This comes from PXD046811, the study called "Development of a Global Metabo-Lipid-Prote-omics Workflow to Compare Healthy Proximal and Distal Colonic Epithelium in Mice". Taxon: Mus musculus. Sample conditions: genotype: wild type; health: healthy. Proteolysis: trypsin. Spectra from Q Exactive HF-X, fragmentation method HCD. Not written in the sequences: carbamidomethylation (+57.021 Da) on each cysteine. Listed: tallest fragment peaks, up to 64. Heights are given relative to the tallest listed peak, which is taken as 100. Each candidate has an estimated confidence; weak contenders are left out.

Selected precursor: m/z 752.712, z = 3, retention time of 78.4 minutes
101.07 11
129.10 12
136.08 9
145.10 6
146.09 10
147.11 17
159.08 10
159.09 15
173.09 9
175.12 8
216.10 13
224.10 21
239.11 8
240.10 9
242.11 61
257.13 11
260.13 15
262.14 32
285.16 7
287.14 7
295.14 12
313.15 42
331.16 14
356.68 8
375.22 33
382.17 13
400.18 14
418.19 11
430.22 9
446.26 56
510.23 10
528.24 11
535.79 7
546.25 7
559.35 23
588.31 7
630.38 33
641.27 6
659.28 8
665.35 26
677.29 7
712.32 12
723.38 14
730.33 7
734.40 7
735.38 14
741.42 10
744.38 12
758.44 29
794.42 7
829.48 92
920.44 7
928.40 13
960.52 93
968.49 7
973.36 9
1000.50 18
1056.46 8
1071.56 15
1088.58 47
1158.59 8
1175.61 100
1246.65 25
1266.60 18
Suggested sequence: QQPAPAHFLPIQSESSTFDR - 90%
PTMs: none | Molecular formula: C100H150N28O32 | Explained intensity: 14% | Protein match: Supervillin (Svil, Q8K4L3) | Residues: 313-332 | Protein's organism: Mus musculus
Labelled peaks: a1 (101.07) | y1 (175.12) | b2-H2O (239.11) | b2-NH3 (240.10) | b2 (257.13) | y5 2+ (313.15) | b7-H2O 2+ (356.68) | b8-H2O 2+ (430.22) | y6 (712.32) | y8 (928.40) | y18 2+ (1000.50) | y9 (1056.46) | y11 (1266.60)
Probably mixed in: GTTASQMAQALALDK/2 at m/z 753.39, with y1 (147.11) | b2 (159.08) | b3 (260.13) | y2 (262.14) | b4 (331.16) | y3 (375.22) | b5 (418.19) | y4 (446.26) | b6 (546.25) | y5 (559.35) | y6 (630.38) | y7 (758.44) | y8 (829.48) | y9 (960.52) | y10 (1088.58) | y11 (1175.61) | y12 (1246.65)